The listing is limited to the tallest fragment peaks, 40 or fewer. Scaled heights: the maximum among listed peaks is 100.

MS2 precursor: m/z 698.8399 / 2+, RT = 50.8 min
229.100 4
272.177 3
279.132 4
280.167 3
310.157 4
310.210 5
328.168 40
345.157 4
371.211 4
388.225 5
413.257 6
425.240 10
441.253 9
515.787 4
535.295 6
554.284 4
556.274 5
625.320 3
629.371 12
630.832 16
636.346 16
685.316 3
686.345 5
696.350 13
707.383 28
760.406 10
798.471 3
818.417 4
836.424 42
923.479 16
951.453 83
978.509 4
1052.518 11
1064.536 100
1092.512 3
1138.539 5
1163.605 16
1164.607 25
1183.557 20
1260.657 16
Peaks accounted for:
- 345.157: b3
- 388.225: y3
- 629.371: y5
- 760.406: y6
- 923.479: y7
- 1052.518: y8
- 1183.557: y9
Leading candidate: NVMEYMLQVNR
Match confidence: 0.90
Modified residues: none
Monoisotopic mass: 1395.6639 Da
Mass error: +1.0 ppm
Bonds covered: 6 of 10

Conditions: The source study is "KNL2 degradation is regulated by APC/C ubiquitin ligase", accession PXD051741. Species of origin: Arabidopsis thaliana. The sample: extract: IgG bead affinity purification, in-gel tryptic digest. Digestion of the proteins employed trypsin. Mass spectrometer used: maXis.